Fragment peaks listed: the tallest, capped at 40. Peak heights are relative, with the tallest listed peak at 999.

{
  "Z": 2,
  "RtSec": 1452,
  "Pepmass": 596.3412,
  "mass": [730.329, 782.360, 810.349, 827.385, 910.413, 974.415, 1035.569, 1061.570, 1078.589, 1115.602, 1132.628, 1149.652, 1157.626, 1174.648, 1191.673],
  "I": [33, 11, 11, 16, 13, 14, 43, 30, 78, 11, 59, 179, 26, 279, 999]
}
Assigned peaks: 1035.569 y8; 1191.673 parent
Match: RPRPRAYYL
Confidence in the match: 60%
Neutral mass: 1190.668 Da

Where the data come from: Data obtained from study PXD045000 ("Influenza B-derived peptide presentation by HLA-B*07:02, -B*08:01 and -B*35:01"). Biological source: Homo sapiens. Experimental condition: strain: C1R.B*07:02; material: B-lymphoblastoid cells; genotype: transfected with HLA-B*07:02; treatment: uninfected; extract: HLA class I peptides immunopurified with W6/32 antibody; fraction: pool 6. The peptides were measured without protease digestion. Data were collected on Q Exactive.